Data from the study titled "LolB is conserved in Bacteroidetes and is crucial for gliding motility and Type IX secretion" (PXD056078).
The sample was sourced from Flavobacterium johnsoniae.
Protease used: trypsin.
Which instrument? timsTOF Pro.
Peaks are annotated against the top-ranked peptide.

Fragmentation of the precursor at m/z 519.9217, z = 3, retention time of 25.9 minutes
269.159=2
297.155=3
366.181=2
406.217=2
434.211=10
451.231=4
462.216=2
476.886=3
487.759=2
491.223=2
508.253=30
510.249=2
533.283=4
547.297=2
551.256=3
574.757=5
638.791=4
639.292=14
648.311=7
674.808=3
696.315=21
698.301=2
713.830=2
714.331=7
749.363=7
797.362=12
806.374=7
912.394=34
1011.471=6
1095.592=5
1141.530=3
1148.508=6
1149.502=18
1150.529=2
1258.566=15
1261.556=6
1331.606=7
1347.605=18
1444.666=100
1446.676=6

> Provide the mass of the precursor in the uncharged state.
A neutral mass of 1556.743 Da follows from (m/z − 1.00728) × 3.

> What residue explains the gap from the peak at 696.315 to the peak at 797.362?
Subtraction gives 101.047, which matches the residue mass of threonine (T) (101.048).

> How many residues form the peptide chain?
14 residues long.

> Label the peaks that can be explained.
451.23 = y3 +FER, 508.25 = y4 +G, 639.29 = y5 +M, 696.32 = y6 +G, 797.36 = y7 +T, 912.39 = y8 +D, 1148.51 = y10 +HV, 574.76 = y10²⁺, 638.79 = y11²⁺ +Q, 1347.61 = y12 +A, 1444.67 = y13 +P, 547.30 = b5, 491.22 = y4-NH3, 1258.57 = y11-H2O, 713.83 = y13-H2O²⁺, 714.33 = y13-NH3²⁺, 297.16 = PAQ internal, 533.28 = PAQHV internal, 648.31 = PAQHVD internal

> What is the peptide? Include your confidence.
LPAQHVDTGMGFER
Match probability: 0.99